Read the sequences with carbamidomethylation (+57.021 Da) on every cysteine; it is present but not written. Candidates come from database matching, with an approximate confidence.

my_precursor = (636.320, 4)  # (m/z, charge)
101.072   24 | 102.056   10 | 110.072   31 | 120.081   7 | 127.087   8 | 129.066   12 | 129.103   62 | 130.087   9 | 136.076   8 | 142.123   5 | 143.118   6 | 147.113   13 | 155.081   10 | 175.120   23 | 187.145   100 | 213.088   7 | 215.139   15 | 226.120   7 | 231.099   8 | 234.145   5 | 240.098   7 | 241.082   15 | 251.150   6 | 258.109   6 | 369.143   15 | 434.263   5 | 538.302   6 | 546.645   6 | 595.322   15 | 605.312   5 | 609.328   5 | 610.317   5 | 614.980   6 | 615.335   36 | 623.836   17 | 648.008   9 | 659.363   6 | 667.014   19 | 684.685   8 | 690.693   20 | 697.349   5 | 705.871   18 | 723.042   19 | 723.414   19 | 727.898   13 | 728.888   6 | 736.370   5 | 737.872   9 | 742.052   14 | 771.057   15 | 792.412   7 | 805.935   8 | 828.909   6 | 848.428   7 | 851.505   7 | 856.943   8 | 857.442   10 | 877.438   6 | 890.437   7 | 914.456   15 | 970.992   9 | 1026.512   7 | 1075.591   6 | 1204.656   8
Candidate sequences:
1. TIEEQLDEEHLESHKKYKER picked at isotope +1, probability 0.90
Mods: none; Chemical formula: C109H173N31O39; Calculated mass: 2540.2507 Da; Share of listed intensity explained: 44%; From protein: PALM2-AKAP2 fusion protein (PALM2AKAP2, Q9Y2D5)
Identified fragments:
101.072   24 Q immonium | 102.056   10 E immonium | 110.072   31 H immonium | 120.081   7 unknown | 127.087   8 unknown | 129.066   12 unknown | 129.103   62 unknown | 130.087   9 unknown | 136.076   8 Y immonium | 142.123   5 unknown | 143.118   6 unknown | 147.113   13 unknown | 155.081   10 unknown | 175.120   23 y1 | 187.145   100 a2 | 213.088   7 unknown | 215.139   15 b2 | 226.120   7 unknown | 231.099   8 unknown | 234.145   5 unknown | 240.098   7 unknown | 241.082   15 unknown | 251.150   6 unknown | 258.109   6 unknown | 369.143   15 unknown | 434.263   5 unknown | 538.302   6 y8(2+) | 546.645   6 unknown | 595.322   15 y4 | 605.312   5 unknown | 609.328   5 unknown | 610.317   5 unknown | 614.980   6 unknown | 615.335   36 unknown | 623.836   17 unknown | 648.008   9 unknown | 659.363   6 y10(2+) | 667.014   19 unknown | 684.685   8 unknown | 690.693   20 unknown | 697.349   5 b6-NH3 | 705.871   18 unknown | 723.042   19 unknown | 723.414   19 y5 | 727.898   13 y11(2+) | 728.888   6 unknown | 736.370   5 unknown | 737.872   9 unknown | 742.052   14 unknown | 771.057   15 unknown | 792.412   7 y12(2+) | 805.935   8 unknown | 828.909   6 unknown | 848.428   7 y13-NH3(2+) | 851.505   7 y6 | 856.943   8 y13(2+) | 857.442   10 y13(2+) iso1 | 877.438   6 unknown | 890.437   7 unknown | 914.456   15 y14(2+) | 970.992   9 y15(2+) | 1026.512   7 y16-NH3(2+) | 1075.591   6 y8 | 1204.656   8 y9

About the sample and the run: Species: Homo sapiens. Enzyme: trypsin. Fragmentation method: HCD.